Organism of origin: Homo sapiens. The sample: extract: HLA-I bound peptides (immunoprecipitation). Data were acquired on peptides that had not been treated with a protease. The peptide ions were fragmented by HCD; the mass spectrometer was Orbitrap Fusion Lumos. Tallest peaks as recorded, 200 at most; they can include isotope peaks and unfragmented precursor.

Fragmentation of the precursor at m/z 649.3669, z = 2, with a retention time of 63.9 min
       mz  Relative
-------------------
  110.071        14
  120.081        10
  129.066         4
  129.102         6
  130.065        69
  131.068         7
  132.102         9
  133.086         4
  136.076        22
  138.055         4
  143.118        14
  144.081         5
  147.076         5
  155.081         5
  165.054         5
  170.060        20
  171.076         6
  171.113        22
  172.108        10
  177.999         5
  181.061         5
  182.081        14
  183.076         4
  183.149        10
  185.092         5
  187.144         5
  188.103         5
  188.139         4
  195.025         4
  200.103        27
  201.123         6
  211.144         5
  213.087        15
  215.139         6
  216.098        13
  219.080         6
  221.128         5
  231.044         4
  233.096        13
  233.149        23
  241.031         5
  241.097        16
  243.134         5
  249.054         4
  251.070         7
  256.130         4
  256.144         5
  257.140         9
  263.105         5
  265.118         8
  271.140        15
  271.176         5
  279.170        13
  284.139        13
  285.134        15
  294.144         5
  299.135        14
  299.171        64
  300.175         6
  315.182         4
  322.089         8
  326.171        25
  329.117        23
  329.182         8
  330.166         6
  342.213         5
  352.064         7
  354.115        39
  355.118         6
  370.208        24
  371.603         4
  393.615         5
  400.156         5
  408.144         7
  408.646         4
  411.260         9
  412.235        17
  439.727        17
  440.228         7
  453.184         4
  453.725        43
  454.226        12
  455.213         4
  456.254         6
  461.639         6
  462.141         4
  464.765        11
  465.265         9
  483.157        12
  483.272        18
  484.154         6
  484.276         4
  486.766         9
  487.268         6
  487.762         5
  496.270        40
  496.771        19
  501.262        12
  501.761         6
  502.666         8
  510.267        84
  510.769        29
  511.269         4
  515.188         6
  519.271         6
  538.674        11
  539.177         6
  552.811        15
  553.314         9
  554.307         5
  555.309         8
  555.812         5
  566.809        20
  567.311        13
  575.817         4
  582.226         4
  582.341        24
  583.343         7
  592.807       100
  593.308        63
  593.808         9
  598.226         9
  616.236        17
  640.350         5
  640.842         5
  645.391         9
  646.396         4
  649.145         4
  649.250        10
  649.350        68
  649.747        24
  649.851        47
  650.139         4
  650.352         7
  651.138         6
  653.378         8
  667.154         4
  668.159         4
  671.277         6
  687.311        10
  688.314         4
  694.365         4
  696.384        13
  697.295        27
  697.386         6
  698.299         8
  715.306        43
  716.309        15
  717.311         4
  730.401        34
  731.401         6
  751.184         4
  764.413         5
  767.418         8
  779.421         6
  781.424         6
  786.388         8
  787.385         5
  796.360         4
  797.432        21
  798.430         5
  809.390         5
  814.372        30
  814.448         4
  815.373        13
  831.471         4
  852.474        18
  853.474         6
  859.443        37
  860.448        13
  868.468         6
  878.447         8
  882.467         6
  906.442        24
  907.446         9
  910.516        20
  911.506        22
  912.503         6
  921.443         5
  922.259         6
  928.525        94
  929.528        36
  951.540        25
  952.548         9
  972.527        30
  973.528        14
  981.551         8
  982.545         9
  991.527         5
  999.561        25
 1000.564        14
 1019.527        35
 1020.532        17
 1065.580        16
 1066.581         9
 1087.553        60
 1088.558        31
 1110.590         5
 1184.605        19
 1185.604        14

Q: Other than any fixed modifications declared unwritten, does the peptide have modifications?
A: Modifications to report: none.

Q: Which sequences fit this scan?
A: VAQAPWKAVNTL - firm

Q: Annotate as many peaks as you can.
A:
- y1, 132.102
- y2, 233.149
- y6, 645.391
- y7, 831.471
- y8, 928.525
- y8^2, 464.765
- y9, 999.561
- b2, 171.113
- b3, 299.171
- b4, 370.208
- b8, 852.474
- b9, 951.540
- b10, 1065.580
- y2-H2O, 215.139
- y3-H2O, 329.182
- y3-NH3, 330.166
- y7-NH3, 814.448
- y8-H2O, 910.516
- y8-NH3, 911.506
- y8-NH3^2, 456.254
- y9-H2O, 981.551
- y10-NH3, 1110.590
- y10-H2O^2, 555.309
- b7-NH3, 764.413
- a2, 143.118
- a3, 271.176
- a4, 342.213
- int(AQA), 271.140
- int(PWK), 412.235
- int(APWK), 483.272
- int(PWKAV), 582.341
- int(PWKAVN), 696.384
- b3 M+1, 300.175
- y8^2 M+1, 465.265
- int(APWK) M+1, 484.276
- y10-H2O^2 M+1, 555.812
- int(PWKAV) M+1, 583.343
- y6 M+1, 646.396
- int(PWKAVN) M+1, 697.386
- b8 M+1, 853.474
- y8-NH3 M+1, 912.503
- y8 M+1, 929.528
- b9 M+1, 952.548
- y9 M+1, 1000.564
- b10 M+1, 1066.581

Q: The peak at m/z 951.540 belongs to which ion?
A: The annotation at m/z 951.540 is b9, which stands for the first 9 residues (VAQAPWKAV), charge 1+.

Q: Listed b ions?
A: b2, b3, b4, b8, b9 and b10.

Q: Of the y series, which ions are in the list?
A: y1, y2, y6, y7, y8 and y9.

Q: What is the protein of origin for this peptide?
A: Carbamoyl-phosphate synthase [ammonia], mitochondrial (CPS1, P31327), residues 1101 to 1112.